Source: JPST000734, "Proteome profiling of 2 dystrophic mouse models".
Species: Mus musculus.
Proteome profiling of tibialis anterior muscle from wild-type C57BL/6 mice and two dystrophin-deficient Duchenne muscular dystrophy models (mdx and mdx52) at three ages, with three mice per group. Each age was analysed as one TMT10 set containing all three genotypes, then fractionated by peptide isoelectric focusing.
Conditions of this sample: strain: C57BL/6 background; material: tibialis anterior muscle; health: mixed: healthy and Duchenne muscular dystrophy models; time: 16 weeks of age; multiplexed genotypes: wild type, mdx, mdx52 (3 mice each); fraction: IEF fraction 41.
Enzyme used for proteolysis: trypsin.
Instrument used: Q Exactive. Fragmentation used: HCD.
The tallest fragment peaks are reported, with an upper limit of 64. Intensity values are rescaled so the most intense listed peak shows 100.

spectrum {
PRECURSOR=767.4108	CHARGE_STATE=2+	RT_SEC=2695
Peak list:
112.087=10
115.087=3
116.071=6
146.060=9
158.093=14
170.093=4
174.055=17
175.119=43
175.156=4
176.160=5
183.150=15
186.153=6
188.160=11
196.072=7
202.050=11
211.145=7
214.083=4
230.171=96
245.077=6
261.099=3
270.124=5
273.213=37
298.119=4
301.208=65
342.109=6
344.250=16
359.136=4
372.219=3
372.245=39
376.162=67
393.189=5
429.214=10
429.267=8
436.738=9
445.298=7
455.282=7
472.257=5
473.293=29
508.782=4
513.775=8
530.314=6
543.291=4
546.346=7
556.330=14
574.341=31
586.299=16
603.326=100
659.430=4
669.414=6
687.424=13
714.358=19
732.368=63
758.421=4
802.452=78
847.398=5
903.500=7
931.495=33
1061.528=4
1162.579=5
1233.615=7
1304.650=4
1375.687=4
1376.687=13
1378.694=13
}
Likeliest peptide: (tmt)-AATTLDEPIW(diox)R
Confidence in the match: 90%
Elemental formula: C65[13C]4H109N16[15N]O22
Matched intensity: 82%
Backbone bonds with an ion: 9 of 10
From protein: Synaptopodin 2-like protein (Synpo2l, Q8BWB1)
Protein positions: 910-920
Protein's organism: Mus musculus
Matched peaks: immonium R-NH3 at 112.087; y1-NH3 at 158.093; y1 at 175.119; int. PI-CO at 183.150; int. PI at 211.145; tag ion at 230.171; int. DE at 245.077; a1 at 273.213; b1 at 301.208; a2 at 344.250; b2 at 372.245; y2-NH3 at 376.162; y2 at 393.189; int. PIW(diox) at 429.214; a3 at 445.298; b3-H2O at 455.282; b3 at 473.293; a4 at 546.346; b4-H2O at 556.330; b4 at 574.341; y4-NH3 at 586.299; y4 at 603.326; a5 at 659.430; b5-H2O at 669.414; b5 at 687.424; y5-H2O at 714.358; y5 at 732.368; b6 at 802.452; y6 at 847.398; a7 at 903.500; b7 at 931.495; y8 at 1061.528; y9 at 1162.579; y10 at 1233.615